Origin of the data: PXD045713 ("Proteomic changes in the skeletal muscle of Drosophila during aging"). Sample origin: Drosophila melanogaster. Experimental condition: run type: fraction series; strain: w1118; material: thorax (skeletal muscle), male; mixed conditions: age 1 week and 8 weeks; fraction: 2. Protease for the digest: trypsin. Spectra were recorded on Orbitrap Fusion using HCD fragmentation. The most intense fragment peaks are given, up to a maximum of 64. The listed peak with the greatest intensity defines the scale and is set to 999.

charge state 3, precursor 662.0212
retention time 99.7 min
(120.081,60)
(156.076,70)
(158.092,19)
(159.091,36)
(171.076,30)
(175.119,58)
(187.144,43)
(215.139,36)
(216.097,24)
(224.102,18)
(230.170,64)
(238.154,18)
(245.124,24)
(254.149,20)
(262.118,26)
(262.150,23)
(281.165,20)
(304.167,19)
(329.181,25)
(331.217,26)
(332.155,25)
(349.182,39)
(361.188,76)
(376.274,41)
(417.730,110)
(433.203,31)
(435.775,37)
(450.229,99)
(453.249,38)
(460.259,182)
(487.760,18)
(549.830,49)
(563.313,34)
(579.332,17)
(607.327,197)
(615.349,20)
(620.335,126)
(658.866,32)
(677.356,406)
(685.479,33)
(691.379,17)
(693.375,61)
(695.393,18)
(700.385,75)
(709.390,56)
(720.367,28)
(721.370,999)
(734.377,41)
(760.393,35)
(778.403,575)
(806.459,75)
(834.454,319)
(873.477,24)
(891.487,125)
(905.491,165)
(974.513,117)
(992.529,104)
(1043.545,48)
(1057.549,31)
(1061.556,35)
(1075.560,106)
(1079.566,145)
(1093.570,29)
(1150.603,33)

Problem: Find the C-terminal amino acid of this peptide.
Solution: Arginine, R.

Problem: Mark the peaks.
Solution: {"175.12": "y1 +R", "262.15": "y2 +S", "349.18": "y3 +S", "450.23": "y4 +T", "563.31": "y5 +I", "620.34": "y6 +G", "677.36": "y7 +G", "778.40": "y8 +T", "891.49": "y9 +L", "1079.57": "y11 +ST", "1150.60": "y12 +A", "331.22": "b1 +(tmt)-T", "460.26": "b2 +E", "607.33": "b3 +F", "721.37": "b4 +N", "834.45": "b5 +L", "905.49": "b6 +A", "992.53": "b7 +S", "1093.57": "b8 +T", "158.09": "y1-17", "245.12": "y2-17", "332.16": "y3-17", "433.20": "y4-17", "760.39": "y8-18", "873.48": "y9-18", "1061.56": "y11-18", "974.51": "b7-18", "1075.56": "b8-18", "579.33": "a3", "693.38": "a4", "806.46": "a5", "187.14": "internal-TL-28", "215.14": "internal-TL", "216.10": "internal-TGG", "262.12": "internal-FN", "329.18": "internal-LTGG", "120.08": "immonium F", "230.17": "tag ion"}

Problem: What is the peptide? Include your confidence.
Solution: (tmt)-TEFNLASTLTGGITSSR
Confidence: 99%

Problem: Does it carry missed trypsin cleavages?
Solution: Zero.